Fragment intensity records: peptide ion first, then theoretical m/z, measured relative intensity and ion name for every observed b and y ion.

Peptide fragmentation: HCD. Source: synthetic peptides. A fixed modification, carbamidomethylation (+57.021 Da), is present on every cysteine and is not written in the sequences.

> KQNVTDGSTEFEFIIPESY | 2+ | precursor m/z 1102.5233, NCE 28
182.081 (23) [y1], 257.161 (4) [b2], 269.113 (55) [y2], 371.204 (5) [b3], 398.156 (21) [y3], 470.272 (27) [b4], 495.209 (999) [y4], 530.749 (4) [b10^2], 571.320 (15) [b5], 604.283 (11) [b11^2],
608.293 (132) [y5], 668.804 (64) [b12^2], 686.347 (44) [b6], 742.339 (88) [b13^2], 798.881 (37) [b14^2], 830.400 (14) [b8], 855.423 (7) [b15^2], 931.448 (10) [b9], 1060.491 (27) [b10], 1207.559 (15) [b11],
1336.602 (27) [b12], 1483.670 (14) [b13], 1596.754 (11) [b14], 1709.838 (9) [b15]

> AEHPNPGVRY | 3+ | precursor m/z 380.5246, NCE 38
169.577 (5) [b3^2], 182.081 (39) [y1], 201.087 (24) [b2], 275.124 (14) [b5^2], 296.166 (214) [y5^2], 338.146 (619) [b3], 338.182 (102) [y2], 435.199 (35) [b4], 437.251 (295) [y3], 494.272 (999) [y4],
549.242 (221) [b5], 591.325 (580) [y5], 703.316 (5) [b7], 705.368 (40) [y6], 802.421 (149) [y7]

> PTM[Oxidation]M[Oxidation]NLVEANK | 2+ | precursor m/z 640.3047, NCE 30
147.113 (508) [y1], 199.108 (489) [b2], 261.156 (830) [y2], 332.193 (987) [y3], 346.143 (252) [b3], 461.235 (999) [y4], 493.179 (150) [b4], 541.254 (311) [y9^2], 560.304 (630) [y5], 591.778 (310) [y10^2],
607.221 (317) [b5], 673.388 (251) [y6], 720.305 (445) [b6], 787.431 (341) [y7], 819.374 (293) [b7], 934.466 (305) [y8], 948.417 (193) [b8], 1019.454 (117) [b9], 1081.502 (210) [y9], 1133.497 (25) [b10],
1182.549 (149) [y10]

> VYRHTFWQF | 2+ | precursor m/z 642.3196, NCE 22
166.086 (65) [y1], 294.145 (103) [y2], 480.224 (91) [y3], 495.751 (127) [b7^2], 556.299 (31) [b4], 559.780 (999) [b8^2], 627.293 (39) [y4], 657.347 (75) [b5], 804.415 (244) [b6], 990.494 (256) [b7],
1021.500 (35) [y7]

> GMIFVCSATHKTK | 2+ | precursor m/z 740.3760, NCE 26
147.113 (45) [y1], 189.069 (188) [b2], 248.160 (198) [y2], 302.153 (537) [b3], 376.255 (152) [y3], 449.222 (285) [b4], 513.314 (59) [y4], 516.269 (157) [y9^2], 548.290 (121) [b5], 589.803 (672) [y10^2],
614.362 (151) [y5], 646.345 (484) [y11^2], 667.323 (178) [b12^2], 685.399 (47) [y6], 772.431 (260) [y7], 932.462 (999) [y8], 1031.530 (564) [y9], 1178.599 (535) [y10], 1232.591 (150) [b11], 1291.683 (48) [y11]

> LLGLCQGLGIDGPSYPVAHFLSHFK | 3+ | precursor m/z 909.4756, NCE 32
227.175 (294) [b2], 284.197 (741) [b3], 294.181 (165) [y2], 397.281 (64) [b4], 458.245 (79) [y7^2], 493.764 (88) [y8^2], 518.272 (193) [y4], 591.825 (233) [y10^2], 631.356 (104) [y5], 673.356 (93) [y11^2],
765.399 (124) [y13^2], 778.425 (206) [y6], 793.909 (317) [y14^2], 851.423 (164) [y15^2], 915.484 (250) [y7], 936.476 (265) [y17^2], 986.521 (288) [y8], 1021.528 (189) [y19^2], 1085.558 (114) [y20^2], 1085.589 (114) [y9],
1165.573 (92) [y21^2], 1182.642 (999) [y10], 1250.626 (76) [y23^2], 1345.705 (105) [y11], 1432.737 (96) [y12], 1529.790 (62) [y13], 1586.811 (194) [y14], 1701.838 (131) [y15]

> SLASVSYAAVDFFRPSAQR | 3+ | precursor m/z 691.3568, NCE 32
175.119 (68) [y1], 201.123 (397) [b2], 272.160 (113) [b3], 303.178 (6) [y2], 359.193 (55) [b4], 374.215 (6) [y3], 458.261 (6) [b5], 461.247 (4) [y4], 504.772 (291) [y8^2], 545.293 (7) [b6],
558.299 (76) [y5], 562.286 (27) [y9^2], 611.820 (36) [y10^2], 647.339 (131) [y11^2], 682.857 (275) [y12^2], 764.389 (291) [y13^2], 807.905 (999) [y14^2], 857.439 (265) [y15^2], 861.469 (5) [y7], 900.955 (433) [y16^2],
936.474 (616) [y17^2], 1008.537 (19) [y8], 1064.526 (7) [b11]

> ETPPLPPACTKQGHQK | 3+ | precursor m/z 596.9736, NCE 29
147.113 (55) [y1], 231.098 (62) [b2], 577.790 (17) [y10^2], 596.805 (653) [b11^2], 597.310 (999) [y5], 626.317 (352) [y11^2], 682.859 (25) [y12^2], 731.385 (71) [y13^2], 732.393 (22) [b7], 779.912 (89) [y14^2]